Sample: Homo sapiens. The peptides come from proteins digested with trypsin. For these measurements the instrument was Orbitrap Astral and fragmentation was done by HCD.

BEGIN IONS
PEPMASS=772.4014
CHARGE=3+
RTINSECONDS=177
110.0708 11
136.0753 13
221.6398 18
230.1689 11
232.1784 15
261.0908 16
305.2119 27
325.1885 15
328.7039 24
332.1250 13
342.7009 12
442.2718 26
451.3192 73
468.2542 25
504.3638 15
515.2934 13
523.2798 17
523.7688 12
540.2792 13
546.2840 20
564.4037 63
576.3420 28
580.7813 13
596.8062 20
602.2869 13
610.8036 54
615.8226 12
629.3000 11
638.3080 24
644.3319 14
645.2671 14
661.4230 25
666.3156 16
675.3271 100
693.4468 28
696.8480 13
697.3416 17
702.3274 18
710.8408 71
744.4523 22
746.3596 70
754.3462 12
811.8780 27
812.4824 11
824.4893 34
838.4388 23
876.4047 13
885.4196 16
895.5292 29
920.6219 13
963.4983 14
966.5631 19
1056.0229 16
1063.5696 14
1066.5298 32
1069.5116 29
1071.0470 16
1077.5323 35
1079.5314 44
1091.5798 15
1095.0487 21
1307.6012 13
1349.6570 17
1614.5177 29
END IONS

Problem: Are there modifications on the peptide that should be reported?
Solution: Reportable modification: yes; a TMTpro tag on the N-terminus and a TMTpro tag on K14.

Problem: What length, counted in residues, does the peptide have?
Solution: Length: 14 residues.

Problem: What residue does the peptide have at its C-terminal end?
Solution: K = lysine.

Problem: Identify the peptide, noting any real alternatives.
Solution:
1. [TMTpro]-RDHSYQEEAAMELK[TMTpro] (99%)

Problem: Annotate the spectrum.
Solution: y1 (451.3192) | y2 (564.4037) | y3 (693.4468) | y4 (824.4893) | y5 (895.5292) | y6 (966.5631) | b2 (576.3420) | b5 (963.4983) | b6^2+ (546.2840) | b7^2+ (610.8036) | b8 (1349.6570) | b8^2+ (675.3271) | b9^2+ (710.8408) | b10^2+ (746.3596) | b11^2+ (811.8780) | b12^2+ (876.4047) | b7-17^2+ (602.2869) | b8-18^2+ (666.3156) | b9-17^2+ (702.3274) | internal ME (261.0908) | Imm-H (110.0708) | Imm-Y (136.0753)

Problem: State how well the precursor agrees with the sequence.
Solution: m/z calculated: 772.4030. Resulting error: -2.1 ppm.

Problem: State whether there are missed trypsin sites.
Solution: Number missed: 1, directly after R1.